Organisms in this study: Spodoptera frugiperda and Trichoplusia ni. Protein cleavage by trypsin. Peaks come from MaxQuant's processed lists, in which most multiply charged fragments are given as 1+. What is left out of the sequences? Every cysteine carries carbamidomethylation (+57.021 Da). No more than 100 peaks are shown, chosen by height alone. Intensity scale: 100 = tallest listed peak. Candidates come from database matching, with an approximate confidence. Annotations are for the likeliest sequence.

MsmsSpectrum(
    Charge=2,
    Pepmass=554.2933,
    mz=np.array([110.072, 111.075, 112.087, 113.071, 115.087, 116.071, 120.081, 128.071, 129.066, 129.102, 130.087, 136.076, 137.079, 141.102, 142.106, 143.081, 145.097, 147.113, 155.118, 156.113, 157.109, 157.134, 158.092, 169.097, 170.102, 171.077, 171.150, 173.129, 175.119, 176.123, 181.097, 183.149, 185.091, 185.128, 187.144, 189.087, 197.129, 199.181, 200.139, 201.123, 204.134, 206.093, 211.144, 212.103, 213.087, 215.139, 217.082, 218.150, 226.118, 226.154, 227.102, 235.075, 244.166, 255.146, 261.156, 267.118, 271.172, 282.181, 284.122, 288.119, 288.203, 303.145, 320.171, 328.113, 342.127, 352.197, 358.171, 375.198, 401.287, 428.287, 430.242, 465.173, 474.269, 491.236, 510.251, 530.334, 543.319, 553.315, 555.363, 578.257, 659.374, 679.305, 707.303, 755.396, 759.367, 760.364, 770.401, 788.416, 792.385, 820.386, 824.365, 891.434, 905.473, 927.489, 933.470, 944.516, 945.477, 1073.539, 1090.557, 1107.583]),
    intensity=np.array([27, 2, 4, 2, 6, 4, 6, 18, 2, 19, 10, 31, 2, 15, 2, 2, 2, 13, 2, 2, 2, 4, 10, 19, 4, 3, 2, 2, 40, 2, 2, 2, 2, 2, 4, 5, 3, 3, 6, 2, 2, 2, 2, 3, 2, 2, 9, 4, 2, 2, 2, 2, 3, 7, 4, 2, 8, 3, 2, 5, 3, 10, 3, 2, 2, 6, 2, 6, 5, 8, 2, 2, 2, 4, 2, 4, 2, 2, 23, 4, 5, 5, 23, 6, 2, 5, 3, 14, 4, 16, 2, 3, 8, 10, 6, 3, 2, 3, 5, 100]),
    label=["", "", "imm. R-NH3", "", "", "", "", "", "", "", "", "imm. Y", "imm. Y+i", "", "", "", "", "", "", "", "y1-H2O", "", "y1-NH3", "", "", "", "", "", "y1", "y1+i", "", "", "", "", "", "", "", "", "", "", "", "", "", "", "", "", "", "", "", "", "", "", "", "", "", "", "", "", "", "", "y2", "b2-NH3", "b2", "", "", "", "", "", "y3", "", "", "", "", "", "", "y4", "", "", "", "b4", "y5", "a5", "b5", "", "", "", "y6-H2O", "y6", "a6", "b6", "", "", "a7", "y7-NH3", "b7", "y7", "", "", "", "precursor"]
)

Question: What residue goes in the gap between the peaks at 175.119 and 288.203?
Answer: A residue mass of 113.084, that of leucine or isoleucine (L/I), matches the observed gap of 113.084.

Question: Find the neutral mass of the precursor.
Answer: Taking the proton mass 1.00728 off the m/z and then multiplying by 2 gives 1106.572 Da.

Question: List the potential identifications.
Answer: YREEELLR, 99%

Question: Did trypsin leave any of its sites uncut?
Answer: 1 altogether: after R2.

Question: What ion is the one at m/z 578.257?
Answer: That's b4 at m/z 578.257, in other words the first 4 residues (YREE), charge 1+.

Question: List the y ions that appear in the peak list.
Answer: y1, y2, y3, y4, y5, y6 and y7.